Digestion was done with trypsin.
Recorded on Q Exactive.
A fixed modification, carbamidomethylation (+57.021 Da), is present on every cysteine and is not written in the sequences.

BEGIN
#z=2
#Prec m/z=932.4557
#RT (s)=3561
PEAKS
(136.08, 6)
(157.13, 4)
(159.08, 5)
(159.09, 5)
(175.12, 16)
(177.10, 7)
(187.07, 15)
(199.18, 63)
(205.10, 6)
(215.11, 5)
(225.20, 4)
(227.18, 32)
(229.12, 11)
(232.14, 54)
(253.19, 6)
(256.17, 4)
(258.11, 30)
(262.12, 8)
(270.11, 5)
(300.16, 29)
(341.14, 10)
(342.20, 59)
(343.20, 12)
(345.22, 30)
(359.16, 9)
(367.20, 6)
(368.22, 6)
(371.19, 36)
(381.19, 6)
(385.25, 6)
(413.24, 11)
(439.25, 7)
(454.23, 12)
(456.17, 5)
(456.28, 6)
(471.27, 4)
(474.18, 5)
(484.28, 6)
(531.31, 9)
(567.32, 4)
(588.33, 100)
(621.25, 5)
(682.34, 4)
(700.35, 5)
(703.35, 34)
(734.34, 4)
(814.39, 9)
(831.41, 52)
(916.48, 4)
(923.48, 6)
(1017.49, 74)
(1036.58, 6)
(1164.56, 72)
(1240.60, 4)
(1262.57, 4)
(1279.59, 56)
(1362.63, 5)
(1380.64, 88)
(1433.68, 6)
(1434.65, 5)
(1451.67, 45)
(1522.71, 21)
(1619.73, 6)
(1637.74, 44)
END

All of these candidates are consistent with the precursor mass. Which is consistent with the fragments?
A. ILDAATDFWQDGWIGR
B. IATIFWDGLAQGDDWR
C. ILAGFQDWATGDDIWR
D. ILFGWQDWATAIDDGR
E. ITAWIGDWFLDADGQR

Choice A, ILDAATDFWQDGWIGR.

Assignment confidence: confident, 99%
Fragment assignments: y5+ 588.33, y11+ 1380.64, y8+ 1017.49, y9+ 1164.56, a2+ 199.18, b3+ 342.20, y10+ 1279.59, y2+ 232.14, y7+ 831.41, y12+ 1451.67, y14+ 1637.74, internal LDAA 371.19, y6+ 703.35, b2+ 227.18, y3+ 345.22, internal DAA 258.11, internal LDA 300.16, y13+ 1522.71, y1+ 175.12, internal DA 187.07, b4+ 413.24, internal LD 229.12, internal DAAT 359.16, y4+ 531.31, y7-NH3+ 814.39, y14-H2O+ 1619.73, a4+ 385.25, b5+ 484.28, a5+ 456.28, b7+ 700.35, y11-H2O+ 1362.63, W immonium 159.09, internal DA-CO 159.08, y2-NH3+ 215.11, y12-NH3+ 1434.65, b7-H2O+ 682.34, y10-NH3+ 1262.57, b6-H2O+ 567.32